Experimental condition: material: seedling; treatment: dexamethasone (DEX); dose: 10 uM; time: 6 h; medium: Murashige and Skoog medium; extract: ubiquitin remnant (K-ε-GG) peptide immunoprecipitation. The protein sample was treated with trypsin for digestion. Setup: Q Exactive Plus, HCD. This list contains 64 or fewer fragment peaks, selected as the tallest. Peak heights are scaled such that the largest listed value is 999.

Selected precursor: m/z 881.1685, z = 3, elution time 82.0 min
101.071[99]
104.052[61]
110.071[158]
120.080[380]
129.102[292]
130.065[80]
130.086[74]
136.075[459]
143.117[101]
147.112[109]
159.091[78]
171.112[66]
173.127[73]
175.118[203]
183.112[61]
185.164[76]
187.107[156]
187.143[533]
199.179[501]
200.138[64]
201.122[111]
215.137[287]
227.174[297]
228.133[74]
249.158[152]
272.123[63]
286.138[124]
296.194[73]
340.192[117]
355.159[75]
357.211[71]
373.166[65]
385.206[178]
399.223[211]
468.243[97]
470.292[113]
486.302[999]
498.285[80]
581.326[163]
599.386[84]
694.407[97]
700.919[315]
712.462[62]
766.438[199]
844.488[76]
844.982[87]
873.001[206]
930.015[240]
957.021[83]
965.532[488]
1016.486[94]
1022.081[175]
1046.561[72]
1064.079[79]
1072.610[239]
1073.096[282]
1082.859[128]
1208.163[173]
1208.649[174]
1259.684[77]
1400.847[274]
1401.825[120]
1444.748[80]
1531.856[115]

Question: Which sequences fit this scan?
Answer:
#1 LLGDVTIANGGVMPNIHNLLLPK(+114.04)K | 98%

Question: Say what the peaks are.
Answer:
147.11 y1 +K
486.30 y3 +PK(+114.04)
599.39 y4 +L
712.46 y5 +L
1400.85 y11
700.92 y11++
1531.86 y12 +M
766.44 y12++
844.49 y14++ +GV
873.00 y15++ +G
930.02 y16++ +N
1022.08 y18++ +IA
1072.61 y19++ +T
1208.16 y22++ +GDV
227.17 b2 +LL
399.22 b4 +GD
498.29 b5 +V
965.53 b19++
129.10 y1-H2O
130.09 y1-NH3
957.02 y17-NH3++
1064.08 y19-NH3++
581.33 b6-H2O
694.41 b7-H2O
199.18 a2
470.29 a5
143.12 int(LG-CO)
171.11 int(LG)
173.13 int(VT-CO)
183.11 int(VT-H2O)
187.14 int(TI-CO)
200.14 int(NI-CO)
201.12 int(VT)
215.14 int(TI)
228.13 int(NI)
272.12 int(GDV)
286.14 int(LGD)
385.21 int(LGDV)
104.05 M immonium
110.07 H immonium
844.98 y14++ M+1

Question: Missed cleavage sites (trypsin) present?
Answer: None were missed.

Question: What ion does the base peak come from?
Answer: You are looking at y3 at m/z 486.302, which corresponds to the last 3 residues (PKK), charge 1+.

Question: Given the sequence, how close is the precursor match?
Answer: Computed m/z 881.1668, giving +1.9 ppm error.